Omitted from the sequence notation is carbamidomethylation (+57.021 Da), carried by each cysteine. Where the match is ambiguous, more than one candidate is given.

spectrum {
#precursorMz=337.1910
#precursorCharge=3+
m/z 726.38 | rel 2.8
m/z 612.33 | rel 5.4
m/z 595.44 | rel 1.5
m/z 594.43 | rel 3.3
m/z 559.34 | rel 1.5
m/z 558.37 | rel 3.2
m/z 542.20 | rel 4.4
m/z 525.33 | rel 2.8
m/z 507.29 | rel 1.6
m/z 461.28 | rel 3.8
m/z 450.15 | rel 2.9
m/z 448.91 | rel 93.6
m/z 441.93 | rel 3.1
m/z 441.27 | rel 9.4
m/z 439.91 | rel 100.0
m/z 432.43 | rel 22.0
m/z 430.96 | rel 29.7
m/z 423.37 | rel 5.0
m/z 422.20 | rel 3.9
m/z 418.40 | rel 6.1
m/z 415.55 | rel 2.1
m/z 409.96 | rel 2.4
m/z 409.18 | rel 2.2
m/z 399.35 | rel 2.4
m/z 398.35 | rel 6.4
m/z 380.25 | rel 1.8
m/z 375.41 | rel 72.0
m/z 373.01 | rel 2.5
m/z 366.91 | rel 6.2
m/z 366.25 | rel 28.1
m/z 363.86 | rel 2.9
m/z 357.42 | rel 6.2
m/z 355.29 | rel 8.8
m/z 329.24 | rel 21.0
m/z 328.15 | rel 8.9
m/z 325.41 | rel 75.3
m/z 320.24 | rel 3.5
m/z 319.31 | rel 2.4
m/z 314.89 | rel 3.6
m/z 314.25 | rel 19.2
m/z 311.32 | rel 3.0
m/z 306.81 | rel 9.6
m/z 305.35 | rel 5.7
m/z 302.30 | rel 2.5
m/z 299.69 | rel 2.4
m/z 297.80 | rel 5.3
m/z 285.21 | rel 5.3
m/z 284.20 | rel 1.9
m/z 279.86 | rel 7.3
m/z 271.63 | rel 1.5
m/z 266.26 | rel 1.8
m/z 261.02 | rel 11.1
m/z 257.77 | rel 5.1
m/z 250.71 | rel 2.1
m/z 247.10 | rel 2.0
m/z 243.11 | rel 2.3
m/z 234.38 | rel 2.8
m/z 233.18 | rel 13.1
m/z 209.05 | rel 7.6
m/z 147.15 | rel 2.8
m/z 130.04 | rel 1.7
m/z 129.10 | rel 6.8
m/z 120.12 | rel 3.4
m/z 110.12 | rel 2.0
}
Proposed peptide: LFHSGLAHK, 99%
Modifications: none; Molecular formula: C47H72N14O11; Precursor mass error: +0.7 ppm; Share of listed intensity explained: 58%; Precursor neutral mass: 1008.551 Da; Order taken from the database: none
Peak labels: {"439.91": "y8-H2O^2", "448.91": "y8^2", "375.41": "y7^2", "366.25": "y7-H2O^2", "432.43": "b8^2", "233.18": "a2", "261.02": "b2", "306.81": "y6^2", "328.15": "b6^2", "355.29": "y3", "398.35": "b3", "612.33": "y6", "542.20": "b5", "120.12": "F immonium", "363.86": "b7^2", "525.33": "y5", "147.15": "y1", "726.38": "b7", "399.35": "b3+i", "110.12": "H immonium"}

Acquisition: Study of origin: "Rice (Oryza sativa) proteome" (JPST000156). The sample originates from Oryza sativa. Recorded for this sample: material: undifferentiated cultured cells; extract: tryptic digest. Digested with trypsin. The data come from LTQ Orbitrap. Expect fragment mass errors of up to 0.5 m/z.